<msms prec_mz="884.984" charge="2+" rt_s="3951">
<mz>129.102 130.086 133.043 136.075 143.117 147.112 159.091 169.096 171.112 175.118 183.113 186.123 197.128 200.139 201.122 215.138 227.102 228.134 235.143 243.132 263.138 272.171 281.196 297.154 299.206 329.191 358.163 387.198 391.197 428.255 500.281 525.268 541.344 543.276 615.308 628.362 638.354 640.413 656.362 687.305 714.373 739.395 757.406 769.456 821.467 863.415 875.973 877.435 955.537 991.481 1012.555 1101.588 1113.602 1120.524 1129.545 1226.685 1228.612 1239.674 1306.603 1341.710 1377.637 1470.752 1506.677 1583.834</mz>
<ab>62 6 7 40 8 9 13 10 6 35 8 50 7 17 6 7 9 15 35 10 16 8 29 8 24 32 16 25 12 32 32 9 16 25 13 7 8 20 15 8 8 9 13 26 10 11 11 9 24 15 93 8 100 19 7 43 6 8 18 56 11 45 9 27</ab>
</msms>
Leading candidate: GKLEDLTGWEVIVGPR
Posterior probability: 0.99
Alternative assignments: none
PTMs: none; Chemical formula: C80H129N21O24; Monoisotopic mass: 1767.9519 Da; Share of listed intensity explained: 62%; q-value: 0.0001; Neutral mass: 1767.953 Da; Residues whose order the peaks leave open: G1-K2, E4-D5
Peak assignments: 175.118 y1, 272.171 y2, 329.191 y3, 541.344 y5, 640.413 y6, 769.456 y7, 955.537 y8, 1012.555 y9, 1113.602 y10, 1226.685 y11, 1470.752 y13, 1583.834 y14, 186.123 b2, 299.206 b3, 543.276 b5, 656.362 b6, 757.406 b7, 1129.545 b10, 1228.612 b11, 1341.710 b12, 169.096 b2-NH3, 281.196 b3-H2O, 525.268 b5-H2O, 638.354 b6-H2O, 739.395 b7-H2O, 628.362 a6, 875.973 prec-H2O 2+, 197.128 LT-H2O internal, 215.138 LT internal, 243.132 LE internal, 358.163 LED internal, 159.091 imm(W)

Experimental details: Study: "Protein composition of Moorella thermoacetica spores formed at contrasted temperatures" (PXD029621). This sample is of Moorella thermoacetica ATCC 39073 origin. The sample: strain: ATCC 39073; material: spores; treatment: sporulation at 55 °C; medium: meat liver agar; extract: total spore protein extract. The peptides come from proteins digested with trypsin. MS/MS on Exactive Plus, fragmentation by HCD.